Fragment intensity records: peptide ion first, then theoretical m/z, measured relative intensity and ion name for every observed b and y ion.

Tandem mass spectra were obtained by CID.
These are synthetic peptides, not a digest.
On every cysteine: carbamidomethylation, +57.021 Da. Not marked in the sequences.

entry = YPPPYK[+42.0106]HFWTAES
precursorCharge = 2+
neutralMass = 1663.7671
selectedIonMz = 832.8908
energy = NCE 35
Product m/z | abundance | label
261.1234 | 50 | b2
358.1761 | 20 | b3
407.1772 | 30 | y4
455.2289 | 20 | b4
536.7662 | 20 | b8^2
593.2566 | 70 | y5
605.7800 | 20 | y9^2
618.2922 | 30 | b5
629.8058 | 60 | b9^2
654.3064 | 30 | y10^2
680.3297 | 140 | b10^2
702.8328 | 550 | y11^2
715.8482 | 220 | b11^2
740.3250 | 40 | y6
751.3591 | 230 | y12^2
780.3695 | 1000 | b12^2
788.3978 | 90 | b6
877.3839 | 50 | y7
925.4567 | 70 | b7
1047.4894 | 20 | y8
1072.5250 | 100 | b8
1210.5527 | 10 | y9
1258.6044 | 200 | b9
1307.6055 | 30 | y10
1359.6521 | 60 | b10
1404.6583 | 390 | y11
1430.6892 | 50 | b11
END

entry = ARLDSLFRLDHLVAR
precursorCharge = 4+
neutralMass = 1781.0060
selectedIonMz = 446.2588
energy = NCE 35
Product m/z | abundance | label
173.1159 | 20 | y3^2
175.1190 | 120 | y1
228.1455 | 20 | b2
229.6579 | 110 | y4^2
246.1561 | 220 | y2
272.1479 | 20 | b5^2
298.1874 | 90 | y5^2
327.1980 | 10 | y8^3
328.6899 | 30 | b6^2
341.2296 | 20 | b3
345.2245 | 780 | y3
355.7008 | 20 | y6^2
358.2136 | 20 | b9^3
376.2209 | 20 | y9^3
396.5559 | 10 | b10^3
402.2242 | 30 | b7^2
412.2429 | 40 | y7^2
413.9155 | 230 | y10^3
456.2565 | 190 | b4
458.3085 | 330 | y4
480.2747 | 190 | b8^2
481.2685 | 60 | y12^3
490.2934 | 30 | y8^2
512.9597 | 80 | b13^3
518.9632 | 30 | y13^3
536.8167 | 50 | b9^2
543.2885 | 150 | b5
563.8276 | 190 | y9^2
570.9969 | 210 | y14^3
594.3302 | 600 | b10^2
595.3674 | 590 | y5
620.3697 | 30 | y10^2
656.3726 | 30 | b6
662.8597 | 720 | b11^2
663.8857 | 1000 | y11^2
710.3944 | 20 | y6
719.4017 | 50 | b12^2
END

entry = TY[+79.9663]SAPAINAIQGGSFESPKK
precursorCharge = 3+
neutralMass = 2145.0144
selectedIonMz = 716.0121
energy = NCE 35
Product m/z | abundance | label
275.2078 | 10 | y2
345.0846 | 170 | b2
372.2605 | 40 | y3
411.7214 | 20 | y7^2
432.1166 | 90 | b3
440.2322 | 30 | y8^2
459.2926 | 80 | y4
468.7429 | 30 | y9^2
503.1537 | 100 | b4
532.7722 | 50 | y10^2
588.3351 | 40 | y5
589.3142 | 90 | y11^2
600.2065 | 10 | b5
624.8328 | 60 | y12^2
671.2437 | 160 | b6
681.8542 | 70 | y13^2
735.4036 | 40 | y6
738.3963 | 30 | y14^2
773.9149 | 20 | y15^2
784.3277 | 100 | b7
822.4356 | 1000 | y7
857.9598 | 220 | y17^2
879.4570 | 90 | y8
898.3706 | 70 | b8
901.4758 | 970 | y18^2
936.4785 | 320 | y9
969.4077 | 130 | b9
1000.4617 | 40 | b19^2
1022.9906 | 90 | y19^2
1064.5371 | 240 | y10
1082.4918 | 20 | b10
1177.6212 | 60 | y11
1248.6583 | 10 | y12
END

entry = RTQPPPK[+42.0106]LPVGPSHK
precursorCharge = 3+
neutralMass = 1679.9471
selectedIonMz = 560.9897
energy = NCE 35
Product m/z | abundance | label
242.1373 | 10 | b4^2
284.1717 | 10 | y2
290.6637 | 10 | b5^2
339.1901 | 10 | b6^2
361.2032 | 450 | y7^2
386.2146 | 130 | b3
417.7452 | 70 | y8^2
424.2429 | 490 | b7^2
468.2565 | 40 | y4
480.7849 | 650 | b8^2
483.2674 | 30 | b4
502.7980 | 10 | y9^2
525.2780 | 290 | y5
529.3113 | 90 | b9^2
551.3244 | 90 | y10^2
578.8455 | 70 | b10^2
599.8508 | 20 | y11^2
607.3562 | 30 | b11^2
624.3464 | 50 | y6
648.3771 | 70 | y12^2
721.3992 | 1000 | y7
767.9281 | 30 | b14^2
834.4832 | 130 | y8
847.4785 | 230 | b7
960.5625 | 320 | b8
1004.5887 | 10 | y9
1101.6415 | 10 | y10
END

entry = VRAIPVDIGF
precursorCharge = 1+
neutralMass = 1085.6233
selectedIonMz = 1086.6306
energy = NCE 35
Product m/z | abundance | label
440.2980 | 30 | b4
636.4191 | 20 | b6
647.3399 | 40 | y6
751.4461 | 1000 | b7
864.5302 | 20 | b8
921.5516 | 60 | b9
END

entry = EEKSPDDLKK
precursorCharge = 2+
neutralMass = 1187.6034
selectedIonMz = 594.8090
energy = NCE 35
Product m/z | abundance | label
259.0925 | 180 | b2
275.2078 | 350 | y2
286.1397 | 120 | b5^2
343.6532 | 20 | b6^2
358.2029 | 70 | y6^2
387.1874 | 110 | b3
388.2918 | 260 | y3
401.1667 | 200 | b7^2
401.7189 | 150 | y7^2
465.7664 | 810 | y8^2
474.2195 | 130 | b4
503.3188 | 110 | y4
521.7562 | 450 | b9^2
530.2877 | 1000 | y9^2
571.2722 | 110 | b5
618.3457 | 30 | y5
686.2991 | 110 | b6
715.3985 | 20 | y6
801.3261 | 480 | b7
802.4305 | 160 | y7
914.4102 | 330 | b8
930.5255 | 670 | y8
1042.5051 | 480 | b9
1059.5681 | 170 | y9
END

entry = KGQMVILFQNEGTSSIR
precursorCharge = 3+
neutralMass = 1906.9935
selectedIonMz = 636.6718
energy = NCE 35
Product m/z | abundance | label
288.2030 | 87 | y2
314.1823 | 14 | b3
329.1913 | 29 | b6^2
375.2350 | 188 | y3
385.7333 | 87 | b7^2
432.2145 | 101 | y8^2
445.2228 | 58 | b4
459.2675 | 319 | b8^2
462.2671 | 290 | y4
496.2438 | 217 | y9^2
523.2968 | 362 | b9^2
544.2912 | 362 | b5
563.3148 | 261 | y5
569.7780 | 377 | y10^2
580.3182 | 232 | b10^2
620.3362 | 1000 | y6
626.3200 | 667 | y11^2
644.8395 | 435 | b11^2
657.3752 | 348 | b6
673.3503 | 159 | b12^2
682.8621 | 275 | y12^2
723.8741 | 333 | b13^2
732.3963 | 101 | y13^2
749.3788 | 261 | y7
767.3901 | 159 | b14^2
770.4593 | 522 | b7
797.9165 | 43 | y14^2
810.9061 | 130 | b15^2
861.9458 | 58 | y15^2
863.4218 | 377 | y8
867.4482 | 72 | b16^2
890.4565 | 43 | y16^2
917.5277 | 246 | b8
991.4803 | 101 | y9
1045.5863 | 159 | b9
1138.5487 | 29 | y10
1159.6293 | 43 | b10
END

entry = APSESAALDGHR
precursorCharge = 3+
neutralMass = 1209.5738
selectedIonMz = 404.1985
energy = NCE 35
Product m/z | abundance | label
156.5926 | 14 | y2^2
169.0972 | 125 | b2
175.1190 | 14 | y1
185.1033 | 69 | y3^2
242.6168 | 42 | y4^2
299.1588 | 69 | y5^2
312.1779 | 14 | y2
334.6774 | 42 | y6^2
369.1993 | 97 | y3
370.1959 | 28 | y7^2
385.1718 | 14 | b4
413.7119 | 97 | y8^2
478.2332 | 42 | y9^2
484.2263 | 194 | y4
518.7383 | 14 | b11^2
521.7493 | 1000 | y10^2
543.2409 | 42 | b6
570.2756 | 236 | y11^2
597.3104 | 56 | y5
614.2780 | 125 | b7
668.3475 | 14 | y6
727.3621 | 14 | b8
END

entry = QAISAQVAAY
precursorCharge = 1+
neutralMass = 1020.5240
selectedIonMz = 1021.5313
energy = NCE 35
Product m/z | abundance | label
471.2562 | 40 | b5
551.2824 | 50 | y5
599.3148 | 70 | b6
622.3195 | 20 | y6
698.3832 | 260 | b7
709.3515 | 180 | y7
769.4203 | 350 | b8
822.4356 | 290 | y8
840.4574 | 1000 | b9
END

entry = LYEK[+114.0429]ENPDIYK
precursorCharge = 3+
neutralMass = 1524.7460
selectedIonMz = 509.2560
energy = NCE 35
Product m/z | abundance | label
147.1128 | 10 | y1
277.1547 | 210 | b2
310.1761 | 80 | y2
318.1736 | 500 | y5^2
324.6712 | 30 | b4^2
375.1951 | 140 | y6^2
389.1925 | 80 | b5^2
406.1973 | 110 | b3
423.2602 | 220 | y3
439.7163 | 20 | y7^2
446.2140 | 380 | b6^2
494.7404 | 90 | b7^2
538.2871 | 70 | y4
552.2538 | 80 | b8^2
560.7853 | 90 | y8^2
608.7958 | 50 | b9^2
625.3066 | 420 | y9^2
635.3399 | 1000 | y5
648.3351 | 40 | b4
690.3275 | 60 | b10^2
706.8383 | 230 | y10^2
749.3828 | 150 | y6
777.3777 | 110 | b5
878.4254 | 20 | y7
891.4207 | 130 | b6
END

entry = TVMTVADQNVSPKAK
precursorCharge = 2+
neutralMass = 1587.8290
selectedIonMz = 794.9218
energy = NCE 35
Product m/z | abundance | label
433.2115 | 43 | b4
443.2976 | 348 | y4
529.2855 | 43 | y10^2
530.3297 | 391 | y5
532.2800 | 43 | b5
578.8196 | 43 | y11^2
629.3981 | 261 | y6
686.3505 | 87 | b13^2
694.8638 | 739 | y13^2
718.3440 | 130 | b7
743.4410 | 130 | y7
744.3979 | 87 | y14^2
871.4996 | 435 | y8
986.5266 | 435 | y9
1057.5636 | 1000 | y10
1059.5139 | 217 | b10
1146.5459 | 130 | b11
1156.6321 | 217 | y11
1257.6797 | 174 | y12
1388.7202 | 87 | y13
1442.7308 | 87 | b14
END

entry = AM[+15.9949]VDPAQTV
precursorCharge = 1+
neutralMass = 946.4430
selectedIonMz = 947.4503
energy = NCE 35
Product m/z | abundance | label
347.1925 | 20 | y3
433.1751 | 50 | b4
515.2824 | 640 | y5
530.2279 | 20 | b5
601.2650 | 310 | b6
630.3093 | 150 | y6
729.3236 | 1000 | b7
830.3713 | 850 | b8
END

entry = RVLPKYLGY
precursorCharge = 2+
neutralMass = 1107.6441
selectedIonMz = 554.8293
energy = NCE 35
Product m/z | abundance | label
182.0812 | 410 | y1
239.1026 | 130 | y2
256.1768 | 70 | b2
297.7079 | 20 | b5^2
352.1867 | 160 | y3
369.2609 | 1000 | b3
370.7025 | 640 | y6^2
379.2396 | 120 | b6^2
427.2445 | 60 | y7^2
435.7816 | 580 | b7^2
464.2924 | 300 | b8^2
466.3136 | 60 | b4
515.2500 | 80 | y4
594.4086 | 630 | b5
643.3450 | 20 | y5
740.3978 | 310 | y6
757.4719 | 440 | b6
853.4818 | 30 | y7
870.5560 | 120 | b7
927.5775 | 670 | b8
952.5502 | 20 | y8
END

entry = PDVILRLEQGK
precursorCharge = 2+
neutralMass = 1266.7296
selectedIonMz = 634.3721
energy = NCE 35
Product m/z | abundance | label
204.1343 | 40 | y2
213.0870 | 120 | b2
312.1554 | 160 | b3
332.1928 | 80 | y3
425.2395 | 50 | b4
461.2354 | 30 | y4
478.7980 | 20 | y8^2
528.3322 | 1000 | y9^2
532.8086 | 20 | b9^2
538.3235 | 30 | b5
561.3193 | 10 | b10^2
574.3195 | 70 | y5
585.8457 | 100 | y10^2
694.4246 | 80 | b6
730.4206 | 130 | y6
807.5087 | 70 | b7
843.5047 | 230 | y7
936.5513 | 320 | b8
956.5887 | 160 | y8
1055.6571 | 60 | y9
1064.6099 | 180 | b9
1121.6313 | 80 | b10
1170.6841 | 30 | y10
END